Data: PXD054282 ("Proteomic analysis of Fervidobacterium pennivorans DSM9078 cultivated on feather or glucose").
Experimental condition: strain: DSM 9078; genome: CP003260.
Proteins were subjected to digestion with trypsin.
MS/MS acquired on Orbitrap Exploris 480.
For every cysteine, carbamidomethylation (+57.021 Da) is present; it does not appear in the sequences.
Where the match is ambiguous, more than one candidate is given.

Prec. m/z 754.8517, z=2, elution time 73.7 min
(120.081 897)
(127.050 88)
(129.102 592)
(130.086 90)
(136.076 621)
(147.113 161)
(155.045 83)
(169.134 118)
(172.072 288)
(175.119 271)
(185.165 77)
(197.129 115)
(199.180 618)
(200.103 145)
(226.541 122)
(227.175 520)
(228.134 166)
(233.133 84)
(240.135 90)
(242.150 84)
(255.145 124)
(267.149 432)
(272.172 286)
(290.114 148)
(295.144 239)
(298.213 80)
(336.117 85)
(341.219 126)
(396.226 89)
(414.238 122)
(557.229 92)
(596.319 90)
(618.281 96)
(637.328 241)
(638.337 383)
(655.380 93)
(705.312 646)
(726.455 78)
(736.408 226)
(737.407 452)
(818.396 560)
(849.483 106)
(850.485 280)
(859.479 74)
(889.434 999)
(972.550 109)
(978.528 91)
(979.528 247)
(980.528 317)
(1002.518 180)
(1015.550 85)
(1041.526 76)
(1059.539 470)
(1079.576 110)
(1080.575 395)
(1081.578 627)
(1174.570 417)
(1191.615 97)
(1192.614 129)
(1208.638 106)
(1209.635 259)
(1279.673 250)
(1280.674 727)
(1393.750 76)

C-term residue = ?
That is arginine (R).

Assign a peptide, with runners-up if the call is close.
GNYDGLAISCWPR (confident)

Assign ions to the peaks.
136.076  immonium Y
155.045  b2-NH3+
172.072  b2+
175.119  y1+
242.150  int. GLA
255.145  y2-NH3+
272.172  y2+
298.213  int. LAI
336.117  int. YDG
618.281  y4+
705.312  y5+
818.396  y6+
889.434  y7+
1002.518  y8+
1041.526  y9-H2O+
1059.539  y9+
1174.570  y10+

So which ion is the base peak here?
What appears at m/z 889.434 is y7+, namely the last 7 residues (AISCWPR), charge 1+.

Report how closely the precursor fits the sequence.
The error is +0.7 ppm, given a calculated m/z of 754.8512.

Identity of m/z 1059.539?
The peak at m/z 1059.539 is the ion y9+, which here means the last 9 residues (GLAISCWPR), charge 1+.

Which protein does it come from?
Fucose isomerase (Ferpe_1230, H9UCS5), residues 259 to 271.